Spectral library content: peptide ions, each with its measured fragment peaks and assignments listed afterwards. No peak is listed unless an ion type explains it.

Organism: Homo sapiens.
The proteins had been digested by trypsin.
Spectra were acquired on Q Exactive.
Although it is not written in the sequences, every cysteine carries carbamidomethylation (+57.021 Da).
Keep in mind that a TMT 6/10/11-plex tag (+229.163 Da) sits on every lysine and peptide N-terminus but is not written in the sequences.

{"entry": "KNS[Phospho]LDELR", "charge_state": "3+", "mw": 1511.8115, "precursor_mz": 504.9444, "peaks": [[175.118,999,"y1"],[288.202,993,"y2"],[230.170,899,"whole tag"],[499.804,581,"b5-H3PO4++"],[417.244,491,"y3"],[158.092,354,"y1-NH3"],[385.748,266,"b3-H3PO4++"],[564.326,169,"b6-H3PO4++"],[112.087,151,"imm(R-NH3)"],[472.283,148,"prec-H3PO4+++"],[271.176,138,"y2-NH3"],[840.474,132,"a3"],[645.356,112,"y5"],[351.238,102,"b2++"],[399.234,99,"y3-H2O"],[532.269,94,"y4"],[294.217,91,"b1++"]]}
ID confidence: secure, 99%

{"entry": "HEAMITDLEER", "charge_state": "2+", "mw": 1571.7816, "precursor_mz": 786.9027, "peaks": [[230.170,999,"whole tag"],[175.119,316,"y1"],[546.287,253,"y4"],[110.071,209,"imm(H)"],[304.160,182,"y2"],[567.307,181,"b3"],[698.348,174,"b4"],[496.270,134,"b2"],[367.228,126,"b1"],[1027.502,108,"b7"],[339.234,103,"a1"],[158.092,84,"y1-NH3"],[1077.521,74,"y9"]]}
ID confidence: probable, 90%

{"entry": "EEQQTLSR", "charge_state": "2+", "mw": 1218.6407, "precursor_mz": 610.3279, "peaks": [[230.170,999,"whole tag"],[175.119,476,"y1"],[616.313,315,"b3"],[488.254,289,"b2"],[744.370,275,"b4"],[158.092,211,"y1-NH3"],[861.440,164,"y7"],[359.213,159,"b1"],[732.399,138,"y6"],[245.124,134,"y2-NH3"],[845.415,132,"b5"],[112.087,125,"imm(R-NH3)"]]}
ID confidence: secure, 99%

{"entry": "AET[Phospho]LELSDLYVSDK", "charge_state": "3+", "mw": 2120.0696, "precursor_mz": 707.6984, "peaks": [[230.170,999,"whole tag"],[578.334,896,"y3"],[136.075,866,"imm(Y)"],[376.275,833,"y1"],[755.411,648,"b5-H3PO4"],[853.388,644,"b5"],[513.286,577,"b3-H3PO4"],[626.370,467,"b4-H3PO4"],[677.402,453,"y4"],[1070.555,442,"b8-H3PO4"],[491.303,277,"y2"],[1168.531,227,"b8"],[430.251,223,"b2"],[840.470,137,"y5"],[298.139,137,"internal LSD-H2O"],[301.206,112,"b1"],[183.113,107,"internal LS-H2O"],[316.150,78,"internal LSD"],[825.398,70,"a5"],[201.122,63,"internal LS"],[277.154,61,"internal LY"],[966.470,61,"b6"],[273.211,60,"a1"]]}
ID confidence: secure, 99%